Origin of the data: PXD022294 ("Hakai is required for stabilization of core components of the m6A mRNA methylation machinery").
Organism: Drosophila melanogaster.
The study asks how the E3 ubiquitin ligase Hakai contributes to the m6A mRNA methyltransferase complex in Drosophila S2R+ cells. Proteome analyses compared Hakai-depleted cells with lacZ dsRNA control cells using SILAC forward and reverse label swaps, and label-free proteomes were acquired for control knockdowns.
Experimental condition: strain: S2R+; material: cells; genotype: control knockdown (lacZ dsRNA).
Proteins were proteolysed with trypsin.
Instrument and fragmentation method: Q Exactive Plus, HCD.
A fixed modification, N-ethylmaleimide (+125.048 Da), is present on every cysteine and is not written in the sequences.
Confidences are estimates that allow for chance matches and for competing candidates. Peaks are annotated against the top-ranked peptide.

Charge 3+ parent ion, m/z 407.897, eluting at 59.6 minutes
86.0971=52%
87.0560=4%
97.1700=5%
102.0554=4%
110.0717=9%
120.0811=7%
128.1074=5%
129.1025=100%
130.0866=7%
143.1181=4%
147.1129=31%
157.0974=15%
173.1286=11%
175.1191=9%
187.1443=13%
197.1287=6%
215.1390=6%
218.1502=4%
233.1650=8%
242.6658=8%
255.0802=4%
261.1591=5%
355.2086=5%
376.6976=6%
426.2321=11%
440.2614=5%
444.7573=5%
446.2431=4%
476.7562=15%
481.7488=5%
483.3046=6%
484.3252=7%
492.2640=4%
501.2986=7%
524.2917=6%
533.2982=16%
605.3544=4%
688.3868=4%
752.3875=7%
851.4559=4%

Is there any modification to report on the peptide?
Yes, oxidation on M6.

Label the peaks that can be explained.
y1 +K 147.1129, y2 +A 218.1502, y3 +H 355.2086, y4 +H 492.2640, y5 +I 605.3544, y6 +M(+15.99) 752.3875, y6++ 376.6976, y7 +V 851.4559, y7++ 426.2321, y8++ +T 476.7562, y9++ +L 533.2982, b2 +GV 157.0974, y1-NH3 130.0866, y6-CH4SO 688.3868, y8-CH4SO++ 444.7573, y9-CH4SO++ 501.2986, y9-H2O++ 524.2917, a2 129.1025, internal-LT-CO 187.1443, internal-LT-H2O 197.1287, internal-LT 215.1390, L/I immonium 86.0971, H immonium 110.0717

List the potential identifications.
GVLTVM(+15.99)IHHAK, probability 99%

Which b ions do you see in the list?
b2.

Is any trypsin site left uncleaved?
No missed cleavages.